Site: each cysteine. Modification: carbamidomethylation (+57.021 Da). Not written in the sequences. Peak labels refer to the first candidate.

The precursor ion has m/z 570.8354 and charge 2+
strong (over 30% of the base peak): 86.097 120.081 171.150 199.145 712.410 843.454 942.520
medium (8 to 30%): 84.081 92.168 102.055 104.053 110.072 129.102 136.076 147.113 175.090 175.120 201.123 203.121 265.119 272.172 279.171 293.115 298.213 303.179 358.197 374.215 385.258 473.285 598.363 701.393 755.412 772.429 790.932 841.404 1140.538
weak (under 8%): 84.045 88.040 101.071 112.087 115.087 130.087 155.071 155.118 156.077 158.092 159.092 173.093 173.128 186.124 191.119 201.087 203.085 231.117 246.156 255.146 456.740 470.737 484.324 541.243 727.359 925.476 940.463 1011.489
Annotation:
| m/z | ion |
|---|---|
| 175.120 | y1+ |
| 272.172 | y2+ |
| 385.258 | y3+ |
| 484.324 | y4+ |
| 598.363 | y5+ |
| 712.410 | y6+ |
| 843.454 | y7+ |
| 942.520 | y8+ |
| 199.145 | b2+ |
| 298.213 | b3+ |
| 158.092 | y1-NH3+ |
| 255.146 | y2-NH3+ |
| 171.150 | a2+ |
| 203.121 | int(VM-CO) |
| 231.117 | int(VM) |
| 86.097 | L/I immonium |
| 104.053 | M immonium |
| 112.087 | R-NH3 immonium |
Assignment: VVVMNNVLPR
Certainty: very strong, 99%
PTMs: none; Formula: C50H89N15O13S; Precursor error: +6.8 ppm; Share of listed intensity explained: 51%; Protein match: Phosphatidylinositol 4-phosphate 5-kinase type-1 gamma (Pip5k1c, O70161); Position in protein: 235-244; Order taken from the database: none

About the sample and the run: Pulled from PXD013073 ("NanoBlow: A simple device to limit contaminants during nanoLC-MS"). Sample from Mus musculus. Conditions of this sample: material: brain tryptic digest; dose: 100 ng peptide injected. Proteolytic enzyme: trypsin. Instrument: Q Exactive (fragmentation by HCD).